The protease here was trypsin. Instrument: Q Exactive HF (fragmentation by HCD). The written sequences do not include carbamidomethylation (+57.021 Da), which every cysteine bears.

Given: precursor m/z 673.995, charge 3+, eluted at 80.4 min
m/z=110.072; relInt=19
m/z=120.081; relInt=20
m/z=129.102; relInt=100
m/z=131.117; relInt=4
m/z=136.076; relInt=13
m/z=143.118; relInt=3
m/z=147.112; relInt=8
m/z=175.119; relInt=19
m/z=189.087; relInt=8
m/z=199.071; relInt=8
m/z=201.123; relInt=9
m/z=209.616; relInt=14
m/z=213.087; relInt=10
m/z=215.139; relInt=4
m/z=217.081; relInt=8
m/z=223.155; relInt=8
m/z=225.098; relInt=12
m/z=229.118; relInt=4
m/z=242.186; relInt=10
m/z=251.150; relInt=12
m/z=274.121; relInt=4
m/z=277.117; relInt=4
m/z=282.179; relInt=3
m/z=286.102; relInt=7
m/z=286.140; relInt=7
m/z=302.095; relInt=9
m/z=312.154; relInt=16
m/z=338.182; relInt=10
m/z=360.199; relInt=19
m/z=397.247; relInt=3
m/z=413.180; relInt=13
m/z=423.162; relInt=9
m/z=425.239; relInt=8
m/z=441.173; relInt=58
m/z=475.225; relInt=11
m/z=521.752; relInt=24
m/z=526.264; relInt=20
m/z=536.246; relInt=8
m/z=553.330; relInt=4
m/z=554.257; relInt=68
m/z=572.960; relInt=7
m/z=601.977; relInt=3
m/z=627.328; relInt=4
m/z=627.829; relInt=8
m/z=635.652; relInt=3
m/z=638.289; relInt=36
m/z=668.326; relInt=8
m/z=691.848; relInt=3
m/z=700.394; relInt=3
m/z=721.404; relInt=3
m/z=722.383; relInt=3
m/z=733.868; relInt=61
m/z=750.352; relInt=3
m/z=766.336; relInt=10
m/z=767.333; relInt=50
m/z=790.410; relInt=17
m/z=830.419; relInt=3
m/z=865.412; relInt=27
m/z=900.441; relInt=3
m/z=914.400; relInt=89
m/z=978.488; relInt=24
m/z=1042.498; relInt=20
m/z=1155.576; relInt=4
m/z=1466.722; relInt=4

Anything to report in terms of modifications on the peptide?
The answer is no.

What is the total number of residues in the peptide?
Its length is 17 residues.

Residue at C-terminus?
Arginine, symbol R.

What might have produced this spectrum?
* DTSHIPDVLKFEYDNAR, probability 99%

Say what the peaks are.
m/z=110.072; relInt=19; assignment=imm(H)
m/z=120.081; relInt=20; assignment=imm(F)
m/z=129.102; relInt=100; assignment=none
m/z=131.117; relInt=4; assignment=none
m/z=136.076; relInt=13; assignment=imm(Y)
m/z=143.118; relInt=3; assignment=none
m/z=147.112; relInt=8; assignment=none
m/z=175.119; relInt=19; assignment=y(1)
m/z=189.087; relInt=8; assignment=a(2)
m/z=199.071; relInt=8; assignment=b(2)-H2O
m/z=201.123; relInt=9; assignment=none
m/z=209.616; relInt=14; assignment=none
m/z=213.087; relInt=10; assignment=int PD
m/z=215.139; relInt=4; assignment=none
m/z=217.081; relInt=8; assignment=b(2)
m/z=223.155; relInt=8; assignment=int HI-CO
m/z=225.098; relInt=12; assignment=int SH
m/z=229.118; relInt=4; assignment=none
m/z=242.186; relInt=10; assignment=int LK
m/z=251.150; relInt=12; assignment=int HI
m/z=274.121; relInt=4; assignment=none
m/z=277.117; relInt=4; assignment=int FE
m/z=282.179; relInt=3; assignment=none
m/z=286.102; relInt=7; assignment=b(3)-H2O
m/z=286.140; relInt=7; assignment=none
m/z=302.095; relInt=9; assignment=none
m/z=312.154; relInt=16; assignment=int PDV
m/z=338.182; relInt=10; assignment=int SHI
m/z=360.199; relInt=19; assignment=y(3)
m/z=397.247; relInt=3; assignment=none
m/z=413.180; relInt=13; assignment=a(4)
m/z=423.162; relInt=9; assignment=b(4)-H2O
m/z=425.239; relInt=8; assignment=int IPDV
m/z=441.173; relInt=58; assignment=b(4)
m/z=475.225; relInt=11; assignment=y(4)
m/z=521.752; relInt=24; assignment=y(8)^2+
m/z=526.264; relInt=20; assignment=a(5)
m/z=536.246; relInt=8; assignment=b(5)-H2O
m/z=553.330; relInt=4; assignment=none
m/z=554.257; relInt=68; assignment=b(5)
m/z=572.960; relInt=7; assignment=y(14)^3+
m/z=601.977; relInt=3; assignment=none
m/z=627.328; relInt=4; assignment=b(11)^2+
m/z=627.829; relInt=8; assignment=y(10)^2+
m/z=635.652; relInt=3; assignment=y(16)^3+
m/z=638.289; relInt=36; assignment=y(5)
m/z=668.326; relInt=8; assignment=precursor-NH3^3+
m/z=691.848; relInt=3; assignment=b(12)^2+
m/z=700.394; relInt=3; assignment=none
m/z=721.404; relInt=3; assignment=none
m/z=722.383; relInt=3; assignment=none
m/z=733.868; relInt=61; assignment=y(12)^2+
m/z=750.352; relInt=3; assignment=none
m/z=766.336; relInt=10; assignment=b(7)
m/z=767.333; relInt=50; assignment=y(6)
m/z=790.410; relInt=17; assignment=y(13)^2+
m/z=830.419; relInt=3; assignment=none
m/z=865.412; relInt=27; assignment=b(8)
m/z=900.441; relInt=3; assignment=none
m/z=914.400; relInt=89; assignment=y(7)
m/z=978.488; relInt=24; assignment=b(9)
m/z=1042.498; relInt=20; assignment=y(8)
m/z=1155.576; relInt=4; assignment=y(9)
m/z=1466.722; relInt=4; assignment=y(12)